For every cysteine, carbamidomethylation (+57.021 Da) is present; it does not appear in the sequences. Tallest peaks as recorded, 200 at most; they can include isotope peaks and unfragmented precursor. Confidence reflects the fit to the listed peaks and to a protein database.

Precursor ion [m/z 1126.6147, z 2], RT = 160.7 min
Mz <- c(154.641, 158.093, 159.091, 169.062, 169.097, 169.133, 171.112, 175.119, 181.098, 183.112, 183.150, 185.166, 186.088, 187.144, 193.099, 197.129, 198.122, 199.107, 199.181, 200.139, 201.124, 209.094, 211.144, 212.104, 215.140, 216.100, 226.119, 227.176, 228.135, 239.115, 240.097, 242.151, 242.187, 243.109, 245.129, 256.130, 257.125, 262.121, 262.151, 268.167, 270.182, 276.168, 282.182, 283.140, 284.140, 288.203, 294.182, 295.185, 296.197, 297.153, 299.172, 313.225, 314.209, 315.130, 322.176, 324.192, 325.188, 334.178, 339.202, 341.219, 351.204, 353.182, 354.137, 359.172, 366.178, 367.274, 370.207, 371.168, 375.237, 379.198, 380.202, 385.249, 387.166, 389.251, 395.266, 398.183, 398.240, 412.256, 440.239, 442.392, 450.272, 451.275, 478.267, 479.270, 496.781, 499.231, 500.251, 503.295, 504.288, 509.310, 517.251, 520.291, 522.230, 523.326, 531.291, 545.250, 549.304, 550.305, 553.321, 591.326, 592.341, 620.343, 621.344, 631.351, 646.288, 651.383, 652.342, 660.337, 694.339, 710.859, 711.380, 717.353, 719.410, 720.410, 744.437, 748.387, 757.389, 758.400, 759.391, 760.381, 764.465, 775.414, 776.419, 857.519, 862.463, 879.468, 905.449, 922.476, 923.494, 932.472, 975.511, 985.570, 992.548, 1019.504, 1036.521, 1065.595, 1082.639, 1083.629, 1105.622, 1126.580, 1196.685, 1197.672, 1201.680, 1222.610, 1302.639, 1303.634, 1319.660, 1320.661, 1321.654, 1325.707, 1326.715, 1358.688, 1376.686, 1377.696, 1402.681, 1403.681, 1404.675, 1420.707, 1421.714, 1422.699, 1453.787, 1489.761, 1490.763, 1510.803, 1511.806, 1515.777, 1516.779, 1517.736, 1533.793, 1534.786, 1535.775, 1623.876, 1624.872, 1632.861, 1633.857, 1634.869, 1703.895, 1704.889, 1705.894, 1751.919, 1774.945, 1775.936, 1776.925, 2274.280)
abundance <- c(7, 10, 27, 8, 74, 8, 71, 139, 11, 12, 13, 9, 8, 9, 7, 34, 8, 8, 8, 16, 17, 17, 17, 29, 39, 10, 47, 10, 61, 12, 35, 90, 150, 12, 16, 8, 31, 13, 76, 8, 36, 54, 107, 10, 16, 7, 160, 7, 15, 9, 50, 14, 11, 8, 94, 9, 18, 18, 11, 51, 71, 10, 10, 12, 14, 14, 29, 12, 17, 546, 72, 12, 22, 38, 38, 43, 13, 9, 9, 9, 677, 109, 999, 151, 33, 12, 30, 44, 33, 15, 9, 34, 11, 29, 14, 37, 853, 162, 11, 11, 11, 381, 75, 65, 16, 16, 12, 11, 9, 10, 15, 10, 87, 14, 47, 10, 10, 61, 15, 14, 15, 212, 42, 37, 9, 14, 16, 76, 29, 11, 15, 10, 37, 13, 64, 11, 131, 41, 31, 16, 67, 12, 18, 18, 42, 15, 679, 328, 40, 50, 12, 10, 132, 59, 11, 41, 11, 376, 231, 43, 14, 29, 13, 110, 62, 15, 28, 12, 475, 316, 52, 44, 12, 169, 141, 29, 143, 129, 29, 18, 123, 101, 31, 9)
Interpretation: (pyro)-QPLGVAAVITPWNFPSAMITR (firm)
Modifications: cyclisation to pyroglutamate on the N-terminus | Molecular formula: C105H162N26O27S | Intensity explained: 77% | Backbone bonds with an ion: 18 of 20 | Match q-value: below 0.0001 | Protein match: Succinate-semialdehyde dehydrogenase (ALDH5A1, A0ABI7ZDB1) | Neutral mass: 2251.215 Da
Ions assigned:
158.093 → y1-NH3
159.091 → Imm-W
171.112 → LG internal
175.119 → y1
181.098 → a2
183.150 → PL-CO internal
187.144 → IT-CO internal
197.129 → IT-H2O internal
199.107 → TP internal
209.094 → b2
211.144 → PL internal
215.140 → IT internal
242.151 → VAA internal
245.129 → FP internal
256.130 → PSA internal
262.121 → NF internal
268.167 → PLG internal
270.182 → LGV internal
276.168 → y2
284.140 → PW internal
294.182 → a3
295.185 → a3 13C
296.197 → VIT-H2O internal
299.172 → GVAA internal
314.209 → VIT internal
322.176 → b3
351.204 → a4
359.172 → NFP internal
379.198 → b4
380.202 → b4 13C
389.251 → y3
398.183 → PWN internal
450.272 → a5
451.275 → a5 13C
478.267 → b5
479.270 → b5 13C
499.231 → TPWN internal
500.251 → PSAMI internal
509.310 → PLGVAA internal
520.291 → y4
531.291 → b6-H2O
545.250 → PWNF internal
549.304 → b6
550.305 → b6 13C
591.326 → y5
620.343 → b7
621.344 → b7 13C
660.337 → y11^2
710.859 → y12^2
719.410 → b8
720.410 → b8 13C
775.414 → y7
776.419 → y7 13C
905.449 → y8-NH3
922.476 → y8
1019.504 → y9-NH3
1036.521 → y9
1222.610 → y10
1302.639 → y11-NH3
1303.634 → y11-NH3 13C
1319.660 → y11
1320.661 → y11 13C
1321.654 → y11 13C2
1403.681 → y12-NH3
1404.675 → y12-NH3 13C
1420.707 → y12
1421.714 → y12 13C
1515.777 → y13-H2O
1533.793 → y13
1534.786 → y13 13C
1632.861 → y14
1633.857 → y14 13C
1634.869 → y14 13C2
1703.895 → y15
1704.889 → y15 13C
1705.894 → y15 13C2
1774.945 → y16
1775.936 → y16 13C
1776.925 → y16 13C2
Likely interfering peptide: QVIQQNPALLPALLQQLGQENPQLLQQISR (3+, m/z 1126.97): b2 228.135, y2 262.151, b3 341.219, y3 375.237, y4 503.295, y5 631.351, b6 711.380, y6 744.437, y7 857.519, b8 879.468, b9 992.548, y9 1082.639, y12 1453.787, y13 1510.803, y14 1623.876

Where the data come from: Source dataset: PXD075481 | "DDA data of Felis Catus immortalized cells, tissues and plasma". Sample origin: Felis catus. Sample conditions: material: brain tissue; health: healthy. The digesting enzyme was trypsin. Setup: Q Exactive HF, HCD.